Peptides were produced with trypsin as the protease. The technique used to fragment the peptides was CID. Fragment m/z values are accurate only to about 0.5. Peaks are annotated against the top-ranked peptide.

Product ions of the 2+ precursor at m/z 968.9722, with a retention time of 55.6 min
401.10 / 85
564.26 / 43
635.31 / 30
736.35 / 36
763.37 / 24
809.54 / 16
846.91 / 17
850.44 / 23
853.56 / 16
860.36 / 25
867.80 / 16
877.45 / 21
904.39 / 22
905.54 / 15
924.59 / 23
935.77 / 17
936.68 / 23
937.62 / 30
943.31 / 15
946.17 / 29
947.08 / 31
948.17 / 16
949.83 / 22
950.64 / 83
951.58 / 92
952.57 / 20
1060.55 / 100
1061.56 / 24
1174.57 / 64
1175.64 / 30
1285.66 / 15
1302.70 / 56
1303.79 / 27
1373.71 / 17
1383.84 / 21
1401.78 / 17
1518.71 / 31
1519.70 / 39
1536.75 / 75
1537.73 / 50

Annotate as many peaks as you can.
y3 at 401.10, y4 at 564.26, b6 or y5 at 635.31, y6 at 736.35, b7 at 763.37, y14-H2O²⁺ at 809.54, y7 at 850.44, b8-NH3 at 860.36, b8 at 877.45, y9 at 1060.55, y9 M+1 at 1061.56, y10 at 1174.57, y10 M+1 at 1175.64, y11-NH3 or b12-NH3 at 1285.66, y11 at 1302.70, y11 M+1 at 1303.79, b13 at 1373.71, y12 at 1401.78, b14-H2O at 1518.71, b14-NH3 at 1519.70, b14 at 1536.75, b14 M+1 at 1537.73

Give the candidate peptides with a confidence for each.
TAESFVQNPLNTAYPER [secure]

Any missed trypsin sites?
No, none.

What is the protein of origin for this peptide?
Amino acid adenylation domain-containing protein (SAMN02745229_03872, A0A1M6FAA3, Butyrivibrio fibrisolvens), residues 396 to 412.

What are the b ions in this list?
b7, b8, b13 and b14.